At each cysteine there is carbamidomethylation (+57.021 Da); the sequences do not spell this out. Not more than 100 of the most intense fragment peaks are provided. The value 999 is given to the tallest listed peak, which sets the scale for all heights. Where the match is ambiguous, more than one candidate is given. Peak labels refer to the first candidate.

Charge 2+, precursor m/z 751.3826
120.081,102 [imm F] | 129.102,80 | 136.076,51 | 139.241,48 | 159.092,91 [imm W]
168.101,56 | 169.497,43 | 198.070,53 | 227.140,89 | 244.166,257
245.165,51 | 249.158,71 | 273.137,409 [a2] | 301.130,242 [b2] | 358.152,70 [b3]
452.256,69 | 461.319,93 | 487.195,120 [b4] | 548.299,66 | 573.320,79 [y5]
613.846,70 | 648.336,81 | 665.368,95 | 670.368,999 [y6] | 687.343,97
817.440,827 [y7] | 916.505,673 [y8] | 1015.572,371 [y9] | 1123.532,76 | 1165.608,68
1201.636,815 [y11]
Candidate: NWGEVVFPPPFGR
How sure: near certain
Also possible: none
Modifications: none | Elemental formula: C73H100N18O17 | Theoretical neutral mass: 1500.7514 Da | Precursor error: -0.5 ppm | Cleavages seen: 7 of 12 | Precursor neutral mass: 1500.751 Da | Stretches of unproven order: N1-W2, P9-R13

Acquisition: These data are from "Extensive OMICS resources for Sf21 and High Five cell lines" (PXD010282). Species in the dataset: Spodoptera frugiperda and Trichoplusia ni. Conditions of this sample: strain: High Five; material: cells; extract: tryptic peptides, high pH reversed-phase prefractionated; method: MaxQuant Andromeda peak list, HCD FTMS. Digestion of the proteins employed trypsin. Fragment peaks have been charge-reduced to 1+ wherever their charge could be determined.